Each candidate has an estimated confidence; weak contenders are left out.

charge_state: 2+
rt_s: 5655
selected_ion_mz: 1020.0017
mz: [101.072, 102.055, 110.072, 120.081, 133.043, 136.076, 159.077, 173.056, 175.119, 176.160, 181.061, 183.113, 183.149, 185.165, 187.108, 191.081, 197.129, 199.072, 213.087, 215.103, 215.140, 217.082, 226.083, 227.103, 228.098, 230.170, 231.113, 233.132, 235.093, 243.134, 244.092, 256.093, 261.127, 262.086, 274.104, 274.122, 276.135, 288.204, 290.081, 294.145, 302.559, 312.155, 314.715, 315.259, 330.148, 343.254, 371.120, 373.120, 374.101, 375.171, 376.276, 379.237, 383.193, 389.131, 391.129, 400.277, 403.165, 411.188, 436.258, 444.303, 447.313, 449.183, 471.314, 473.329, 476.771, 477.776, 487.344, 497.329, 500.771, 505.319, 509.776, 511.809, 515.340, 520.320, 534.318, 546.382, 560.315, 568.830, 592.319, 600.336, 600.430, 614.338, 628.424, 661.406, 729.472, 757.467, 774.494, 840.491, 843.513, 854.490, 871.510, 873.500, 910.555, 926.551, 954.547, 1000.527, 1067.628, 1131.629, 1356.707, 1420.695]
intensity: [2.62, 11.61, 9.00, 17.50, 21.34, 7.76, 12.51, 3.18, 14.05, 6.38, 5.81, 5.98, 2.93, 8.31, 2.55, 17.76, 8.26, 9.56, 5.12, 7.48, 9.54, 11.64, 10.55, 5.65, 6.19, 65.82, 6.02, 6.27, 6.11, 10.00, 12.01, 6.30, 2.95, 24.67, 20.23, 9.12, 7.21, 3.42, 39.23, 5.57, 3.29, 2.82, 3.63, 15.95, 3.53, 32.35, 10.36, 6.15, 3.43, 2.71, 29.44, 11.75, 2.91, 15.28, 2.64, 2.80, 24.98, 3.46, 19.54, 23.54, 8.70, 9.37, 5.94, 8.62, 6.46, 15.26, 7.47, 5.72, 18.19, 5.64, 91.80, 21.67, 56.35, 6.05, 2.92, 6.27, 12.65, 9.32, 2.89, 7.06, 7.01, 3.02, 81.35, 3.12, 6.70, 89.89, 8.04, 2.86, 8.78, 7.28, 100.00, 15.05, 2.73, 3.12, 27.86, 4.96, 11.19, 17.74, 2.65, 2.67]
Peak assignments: [(235.093, "y2 +TD"), (343.254, "b1 +[TMT6plex]-I"), (444.303, "b2 +T"), (515.340, "b3 +A"), (628.424, "b4 +L"), (757.467, "b5 +E"), (871.510, "b6 +N"), (1131.629, "b8 +M[Oxidation]L"), (1420.695, "b10 +C[Carbamidomethyl]E"), (217.082, "y2-H2O"), (274.104, "y3-H2O"), (389.131, "y4-H2O"), (497.329, "b3-H2O"), (854.490, "b6-NH3"), (954.547, "b7-CH4SO"), (1000.527, "b7-H2O"), (1067.628, "b8-CH4SO"), (1356.707, "b10-CH4SO"), (315.259, "a1"), (487.344, "a3"), (600.430, "a4"), (729.472, "a5"), (843.513, "a6"), (373.120, "internal ENM[Oxidation]-H2O"), (375.171, "internal NM[Oxidation]L"), (391.129, "internal ENM[Oxidation]"), (403.165, "internal LC[Carbamidomethyl]E"), (102.055, "immonium E"), (133.043, "immonium C(cam)"), (230.170, "tag ion")]
Likeliest peptide: [TMT6plex]-ITALENM[Oxidation]LC[Carbamidomethyl]ELVDGTD (confidence 0.99)
PTMs: a TMT 6/10/11-plex tag on the N-terminus, oxidation on M7 and carbamidomethylation on C9 | Monoisotopic mass: 2037.9801 Da | Precursor error: +4.3 ppm | Intensity explained: 50% | Cleavages seen: 9 of 15 | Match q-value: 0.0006 | From protein: Coronin-6 (Coro6, Q920M5) | Position in protein: 456-471 | Protein's organism: Mus musculus

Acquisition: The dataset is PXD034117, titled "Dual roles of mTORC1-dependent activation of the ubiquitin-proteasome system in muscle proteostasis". The sample was sourced from Mus musculus. The proteins underwent trypsin digestion. Analysis was carried out on Q Exactive HF.